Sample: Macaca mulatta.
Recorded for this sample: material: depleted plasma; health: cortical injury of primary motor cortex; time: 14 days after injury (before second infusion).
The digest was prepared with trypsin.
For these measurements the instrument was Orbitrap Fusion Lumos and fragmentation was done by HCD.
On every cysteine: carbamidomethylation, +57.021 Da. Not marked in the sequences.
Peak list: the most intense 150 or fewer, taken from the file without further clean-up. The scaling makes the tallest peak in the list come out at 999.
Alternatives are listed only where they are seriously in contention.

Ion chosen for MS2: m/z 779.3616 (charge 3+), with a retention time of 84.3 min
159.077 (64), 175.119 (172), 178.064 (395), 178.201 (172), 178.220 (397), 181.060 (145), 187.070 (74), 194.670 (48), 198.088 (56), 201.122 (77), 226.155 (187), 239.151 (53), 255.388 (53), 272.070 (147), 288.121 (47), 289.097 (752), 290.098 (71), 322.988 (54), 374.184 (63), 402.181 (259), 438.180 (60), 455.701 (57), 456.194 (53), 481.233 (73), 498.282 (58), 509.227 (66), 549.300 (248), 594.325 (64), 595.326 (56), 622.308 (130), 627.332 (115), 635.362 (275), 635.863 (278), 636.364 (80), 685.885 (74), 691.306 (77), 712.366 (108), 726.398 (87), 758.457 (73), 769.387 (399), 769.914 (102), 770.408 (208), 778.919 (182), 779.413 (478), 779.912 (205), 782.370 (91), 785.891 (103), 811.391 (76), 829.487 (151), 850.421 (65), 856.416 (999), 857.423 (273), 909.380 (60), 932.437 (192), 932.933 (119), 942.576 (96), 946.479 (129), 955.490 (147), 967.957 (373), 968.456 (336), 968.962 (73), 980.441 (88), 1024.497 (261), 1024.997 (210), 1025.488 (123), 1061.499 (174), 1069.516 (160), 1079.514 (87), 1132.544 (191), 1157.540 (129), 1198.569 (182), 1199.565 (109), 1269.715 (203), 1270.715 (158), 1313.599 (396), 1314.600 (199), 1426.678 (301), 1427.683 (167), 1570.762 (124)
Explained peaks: 175.119 is y1 +R; 549.300 is y5; 712.366 is y6 +Y; 769.387 is y7 +G; 856.416 is y8 +S; 955.490 is y9 +V; 1069.516 is y10 +N; 1198.569 is y11 +E; 1313.599 is y12 +D; 1426.678 is y13 +L; 782.370 is y14^2 +H; 932.437 is y17^2 +GWG; 967.957 is y18^2 +A; 1024.497 is y19^2 +I; 289.097 is b2 +CQ; 402.181 is b3 +I; 455.701 is b8^2; 691.306 is b12^2; 1079.514 is y20-H2O^2; 272.070 is b2-NH3; 456.194 is b4-NH3; 374.184 is a3; 201.122 is SL internal; 290.098 is b2 M+1; 857.423 is y8 M+1; 932.933 is y17^2 M+1; 968.456 is y18^2 M+1; 968.962 is y18^2 M+2; 1024.997 is y19^2 M+1; 1199.565 is y11 M+1; 1314.600 is y12 M+1; 1427.683 is y13 M+1
Peptide call: CQIAGWGHLDENVSGYSSSLR, very high
PTMs: only the fixed ones
Chemical formula: C99H150N30O34S
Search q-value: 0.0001
Order taken from the database: C1-Q2, G5-G7, S17-L20